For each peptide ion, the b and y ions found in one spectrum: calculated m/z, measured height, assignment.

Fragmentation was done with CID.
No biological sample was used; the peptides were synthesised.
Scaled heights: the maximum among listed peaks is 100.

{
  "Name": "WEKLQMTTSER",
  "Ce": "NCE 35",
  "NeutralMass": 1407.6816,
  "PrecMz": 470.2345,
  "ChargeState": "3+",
  "msms": [[175.119, 9, "y1+"], [222.616, 1, "b3++"], [246.624, 5, "y4++"], [279.158, 26, "b4++"], [297.148, 8, "y5++"], [304.162, 6, "y2+"], [316.129, 12, "b2+"], [343.187, 7, "b5++"], [362.668, 13, "y6++"], [391.194, 43, "y3+"], [408.707, 22, "b6++"], [426.698, 8, "y7++"], [444.224, 12, "b3+"], [459.231, 66, "b7++"], [483.240, 26, "y8++"], [492.241, 100, "y4+"], [509.755, 3, "b8++"], [547.287, 62, "y9++"], [553.271, 2, "b9++"], [557.308, 13, "b4+"], [593.289, 57, "y5+"], [611.808, 89, "y10++"], [617.792, 4, "b10++"], [685.367, 10, "b5+"], [724.329, 27, "y6+"], [816.407, 8, "b6+"], [852.388, 3, "y7+"], [917.455, 2, "b7+"], [965.472, 1, "y8+"]]
}

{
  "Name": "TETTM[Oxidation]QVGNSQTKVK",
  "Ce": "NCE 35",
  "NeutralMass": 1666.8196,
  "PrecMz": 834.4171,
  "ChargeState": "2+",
  "msms": [[246.181, 8, "y2+"], [374.276, 24, "y3+"], [402.732, 7, "y7++"], [431.243, 14, "y8++"], [433.193, 3, "b4+"], [475.324, 19, "y4+"], [580.228, 17, "b5+"], [603.382, 13, "y5+"], [618.324, 23, "y11++"], [668.848, 14, "y12++"], [690.414, 57, "y6+"], [719.372, 55, "y13++"], [761.364, 31, "b14++"], [804.457, 89, "y7+"], [807.355, 57, "b7+"], [861.479, 100, "y8+"], [864.377, 5, "b8+"], [960.547, 75, "y9+"], [1088.606, 17, "y10+"], [1235.641, 7, "y11+"], [1294.558, 13, "b12+"], [1437.737, 4, "y13+"], [1521.721, 19, "b14+"]]
}

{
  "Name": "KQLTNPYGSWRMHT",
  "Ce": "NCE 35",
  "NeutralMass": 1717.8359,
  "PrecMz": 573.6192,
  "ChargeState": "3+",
  "msms": [[194.586, 1, "y3++"], [236.150, 1, "b4++"], [257.124, 5, "y2+"], [257.161, 5, "b2+"], [272.637, 1, "y4++"], [293.171, 1, "b5++"], [341.698, 7, "b6++"], [370.245, 4, "b3+"], [388.165, 2, "y3+"], [409.192, 16, "y6++"], [423.229, 2, "b7++"], [437.703, 7, "y7++"], [451.740, 3, "b8++"], [471.293, 3, "b4+"], [495.256, 5, "b9++"], [519.235, 26, "y8++"], [544.266, 11, "y4+"], [585.336, 34, "b5+"], [588.296, 3, "b10++"], [624.783, 9, "y10++"], [666.346, 17, "b11++"], [675.306, 19, "y11++"], [682.388, 7, "b6+"], [730.345, 10, "y5+"], [731.848, 84, "y12++"], [731.867, 84, "b12++"], [795.878, 100, "y13++"], [800.396, 56, "b13++"], [817.377, 10, "y6+"], [845.452, 4, "b7+"], [874.399, 43, "y7+"], [902.473, 3, "b8+"], [989.505, 2, "b9+"], [1037.462, 3, "y8+"], [1134.515, 5, "y9+"], [1175.584, 1, "b10+"], [1248.558, 1, "y10+"], [1331.686, 1, "b11+"], [1349.606, 1, "y11+"]]
}

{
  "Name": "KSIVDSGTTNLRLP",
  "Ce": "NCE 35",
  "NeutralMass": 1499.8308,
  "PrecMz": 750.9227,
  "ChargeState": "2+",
  "msms": [[216.134, 1, "b2+"], [229.155, 1, "y2+"], [329.218, 3, "b3+"], [344.187, 1, "b7++"], [385.256, 10, "y3+"], [428.287, 9, "b4+"], [436.253, 1, "y8++"], [445.235, 1, "b9++"], [498.340, 12, "y4+"], [502.256, 2, "b10++"], [537.283, 1, "y10++"], [543.314, 36, "b5+"], [612.383, 12, "y5+"], [630.346, 6, "b6+"], [636.849, 66, "b12++"], [643.359, 5, "y12++"], [687.367, 8, "b7+"], [693.391, 100, "b13++"], [713.430, 20, "y6+"], [788.415, 5, "b8+"], [814.478, 13, "y7+"], [871.500, 31, "y8+"], [889.463, 4, "b9+"], [958.532, 97, "y9+"], [1003.505, 6, "b10+"], [1073.559, 66, "y10+"], [1116.589, 8, "b11+"], [1172.627, 32, "y11+"], [1272.691, 3, "b12+"], [1285.711, 15, "y12+"], [1372.743, 27, "y13+"], [1385.775, 1, "b13+"]]
}

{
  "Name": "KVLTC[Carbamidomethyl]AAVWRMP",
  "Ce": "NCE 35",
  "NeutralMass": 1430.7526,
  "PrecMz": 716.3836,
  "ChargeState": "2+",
  "msms": [[228.171, 8, "b2+"], [247.111, 2, "y2+"], [337.189, 5, "b6++"], [341.255, 14, "b3+"], [380.202, 2, "y6++"], [403.212, 2, "y3+"], [422.241, 5, "b8++"], [442.302, 8, "b4+"], [515.281, 7, "b9++"], [546.260, 14, "y9++"], [589.292, 5, "y4+"], [593.332, 24, "b10++"], [602.333, 36, "b5+"], [652.336, 25, "y11++"], [658.852, 90, "b11++"], [673.370, 35, "b6+"], [688.360, 100, "y5+"], [744.407, 4, "b7+"], [759.397, 2, "y6+"], [830.434, 15, "y7+"], [843.476, 14, "b8+"], [990.465, 5, "y8+"], [1029.555, 2, "b9+"], [1091.512, 19, "y9+"], [1185.656, 5, "b10+"], [1204.597, 1, "y10+"], [1303.665, 14, "y11+"], [1316.697, 4, "b11+"]]
}

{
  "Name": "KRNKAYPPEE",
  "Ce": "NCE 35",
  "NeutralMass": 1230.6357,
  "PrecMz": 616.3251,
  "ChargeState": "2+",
  "msms": [[277.103, 4, "y2+"], [285.203, 1, "b2+"], [374.156, 10, "y3+"], [381.224, 5, "b6++"], [399.246, 32, "b3+"], [417.206, 2, "y7++"], [474.227, 3, "y8++"], [478.277, 5, "b8++"], [527.341, 9, "b4+"], [542.799, 100, "b9++"], [552.278, 12, "y9++"], [598.378, 72, "b5+"], [634.272, 3, "y5+"], [705.309, 1, "y6+"], [761.442, 1, "b6+"], [833.404, 89, "y7+"], [858.494, 12, "b7+"], [947.447, 1, "y8+"], [955.547, 21, "b8+"], [1084.590, 50, "b9+"], [1103.548, 5, "y9+"]]
}

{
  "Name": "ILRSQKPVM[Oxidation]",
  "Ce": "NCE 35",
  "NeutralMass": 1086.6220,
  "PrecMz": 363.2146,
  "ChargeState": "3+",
  "msms": [[166.053, 5, "y1+"], [192.142, 1, "b3++"], [227.175, 3, "b2+"], [235.658, 1, "b4++"], [265.122, 1, "y2+"], [299.687, 1, "b5++"], [309.668, 1, "y5++"], [353.184, 1, "y6++"], [383.277, 1, "b3+"], [412.261, 1, "b7++"], [431.234, 40, "y7++"], [461.795, 11, "b8++"], [470.309, 2, "b4+"], [487.776, 100, "y8++"], [490.269, 2, "y4+"], [598.367, 1, "b5+"], [618.328, 1, "y5+"], [705.360, 1, "y6+"], [726.462, 1, "b6+"]]
}